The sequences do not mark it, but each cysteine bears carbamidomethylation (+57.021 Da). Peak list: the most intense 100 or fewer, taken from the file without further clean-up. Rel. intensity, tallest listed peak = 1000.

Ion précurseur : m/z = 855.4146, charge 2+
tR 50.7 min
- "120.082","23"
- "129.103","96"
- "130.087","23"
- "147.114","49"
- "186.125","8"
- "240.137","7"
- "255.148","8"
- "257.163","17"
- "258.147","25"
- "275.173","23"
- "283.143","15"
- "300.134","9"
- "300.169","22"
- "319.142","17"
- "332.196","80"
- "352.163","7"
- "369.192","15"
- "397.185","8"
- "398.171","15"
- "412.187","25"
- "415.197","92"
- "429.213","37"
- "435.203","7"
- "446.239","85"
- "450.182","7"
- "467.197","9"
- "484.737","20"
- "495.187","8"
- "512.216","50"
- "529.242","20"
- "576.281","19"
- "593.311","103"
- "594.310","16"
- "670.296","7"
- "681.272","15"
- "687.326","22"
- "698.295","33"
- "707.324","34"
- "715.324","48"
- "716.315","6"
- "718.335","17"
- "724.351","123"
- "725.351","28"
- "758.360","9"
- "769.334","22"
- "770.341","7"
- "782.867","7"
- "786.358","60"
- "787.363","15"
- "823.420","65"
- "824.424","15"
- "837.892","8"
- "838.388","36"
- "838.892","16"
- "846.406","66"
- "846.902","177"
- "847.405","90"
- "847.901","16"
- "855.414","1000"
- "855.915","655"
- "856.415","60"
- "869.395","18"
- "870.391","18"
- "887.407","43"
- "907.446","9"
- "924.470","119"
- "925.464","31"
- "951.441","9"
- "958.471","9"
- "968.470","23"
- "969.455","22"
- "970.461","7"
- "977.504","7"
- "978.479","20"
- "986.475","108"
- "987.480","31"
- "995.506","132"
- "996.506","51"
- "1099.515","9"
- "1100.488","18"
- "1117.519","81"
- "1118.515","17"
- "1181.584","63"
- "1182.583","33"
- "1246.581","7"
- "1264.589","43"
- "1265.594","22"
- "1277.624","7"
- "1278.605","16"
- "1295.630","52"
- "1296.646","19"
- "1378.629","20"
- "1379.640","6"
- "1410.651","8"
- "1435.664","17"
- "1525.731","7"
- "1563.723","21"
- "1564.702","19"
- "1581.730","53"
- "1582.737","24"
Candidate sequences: {"KGNDNWATVMFNGQK": 0.99}
Mods: none
Molecular formula: C74H112N22O23S
Calculated monoisotopic mass: 1708.7991 Da
Mass error: +9.1 ppm
Explained intensity: 95%
Protein's organism: Homo sapiens
Ion assignments:
immonium F: 120.082
y(1)-H2O: 129.103
y(1)-NH3: 130.087
y(1): 147.114
b(2): 186.125
y(2)-H2O: 257.163
y(2)-NH3: 258.147
y(2): 275.173
b(3)-NH3: 283.143
internal NGQ: 300.134
b(3): 300.169
internal FNG: 319.142
y(3): 332.196
b(4)-H2O: 397.185
b(4)-NH3: 398.171
b(4): 415.197
y(4)-NH3: 429.213
b(8)-H2O++: 435.203
y(4): 446.239
internal MFNG: 450.182
b(9)-H2O++: 484.737
b(5)-NH3: 512.216
b(5): 529.242
y(5)-NH3: 576.281
y(5): 593.311
y(5) 13C: 594.310
a(6): 687.326
b(6)-NH3: 698.295
y(6)-NH3: 707.324
b(6): 715.324
b(13)++: 718.335
y(6): 724.351
y(6) 13C: 725.351
a(7): 758.360
b(7)-NH3: 769.334
b(7)-NH3 13C: 770.341
b(7): 786.358
b(7) 13C: 787.363
y(7): 823.420
y(7) 13C: 824.424
p-H2O++: 846.406
p-NH3++: 846.902
p-NH3++ 13C: 847.405
p-NH3++ 13C2: 847.901
p++: 855.414
p++ 13C: 855.915
p++ 13C2: 856.415
b(8)-H2O: 869.395
b(8)-H2O 13C: 870.391
b(8): 887.407
y(8)-NH3: 907.446
y(8): 924.470
b(9)-H2O: 968.470
b(9)-NH3: 969.455
b(9)-NH3 13C: 970.461
y(9)-H2O: 977.504
y(9)-NH3: 978.479
b(9): 986.475
b(9) 13C: 987.480
y(9): 995.506
y(9) 13C: 996.506
b(10)-H2O: 1099.515
b(10)-NH3: 1100.488
b(10): 1117.519
b(10) 13C: 1118.515
y(10): 1181.584
y(10) 13C: 1182.583
b(11)-H2O: 1246.581
b(11): 1264.589
b(11) 13C: 1265.594
y(11)-H2O: 1277.624
y(11)-NH3: 1278.605
y(11): 1295.630
b(12): 1378.629
b(12) 13C: 1379.640
y(12): 1410.651
b(13): 1435.664
b(14): 1563.723
y(14)-NH3: 1564.702
y(14): 1581.730
y(14) 13C: 1582.737

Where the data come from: Sample species: Homo sapiens. The enzyme used for digestion was trypsin. Peptides were fragmented with HCD.